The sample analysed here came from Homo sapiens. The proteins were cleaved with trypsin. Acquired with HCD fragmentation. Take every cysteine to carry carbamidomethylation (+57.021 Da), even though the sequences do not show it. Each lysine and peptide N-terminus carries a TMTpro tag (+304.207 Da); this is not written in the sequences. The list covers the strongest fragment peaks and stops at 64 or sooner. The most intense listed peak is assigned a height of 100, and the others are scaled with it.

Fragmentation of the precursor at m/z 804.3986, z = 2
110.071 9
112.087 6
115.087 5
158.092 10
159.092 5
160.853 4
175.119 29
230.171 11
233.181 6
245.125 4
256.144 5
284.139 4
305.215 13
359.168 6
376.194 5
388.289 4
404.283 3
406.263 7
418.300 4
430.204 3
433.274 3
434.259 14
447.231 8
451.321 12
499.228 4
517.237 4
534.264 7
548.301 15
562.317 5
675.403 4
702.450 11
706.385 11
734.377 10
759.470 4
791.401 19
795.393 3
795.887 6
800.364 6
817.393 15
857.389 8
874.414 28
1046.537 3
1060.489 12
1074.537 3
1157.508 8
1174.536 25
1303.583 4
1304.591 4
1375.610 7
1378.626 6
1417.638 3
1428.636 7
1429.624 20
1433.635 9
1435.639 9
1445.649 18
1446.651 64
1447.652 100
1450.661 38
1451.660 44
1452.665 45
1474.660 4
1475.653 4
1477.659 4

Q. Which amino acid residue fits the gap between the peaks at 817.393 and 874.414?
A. The gap is 57.021, which matches glycine (G), residue mass 57.021.

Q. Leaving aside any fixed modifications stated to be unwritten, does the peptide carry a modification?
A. No, none to report.

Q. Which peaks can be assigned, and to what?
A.
175.119,y(1) +R
376.194,y(4) +GGS
447.231,y(5) +A
534.264,y(6) +S
817.393,y(8) +PW
874.414,y(9) +G
1060.489,y(10) +W
1174.536,y(11) +N
434.259,b(1) +E
548.301,b(2) +N
734.377,b(3) +W
791.401,b(4) +G
1074.537,b(6) +PW
158.092,y(1)-NH3
245.125,y(2)-NH3
359.168,y(4)-NH3
430.204,y(5)-NH3
517.237,y(6)-NH3
800.364,y(8)-NH3
857.389,y(9)-NH3
1157.508,y(11)-NH3
406.263,a(1)
706.385,a(3)
1046.537,a(6)
795.393,parent-H2O 2+
795.887,parent-NH3 2+
499.228,internal-PWSAG
112.087,imm(R-NH3)
159.092,imm(W)
305.215,intact tag

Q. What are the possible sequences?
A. ENWGPWSAGGSR (confidence 0.99)

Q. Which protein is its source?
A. Unconventional myosin-Ie (MYO1E, Q12965), residues 884 to 895.

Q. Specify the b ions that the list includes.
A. b1, b2, b3, b4 and b6.

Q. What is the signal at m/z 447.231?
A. That peak, m/z 447.231, is y(5): the last 5 residues (AGGSR), charge 1+.

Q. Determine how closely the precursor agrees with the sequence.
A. The computed m/z is 804.3979; the error is therefore +0.8 ppm.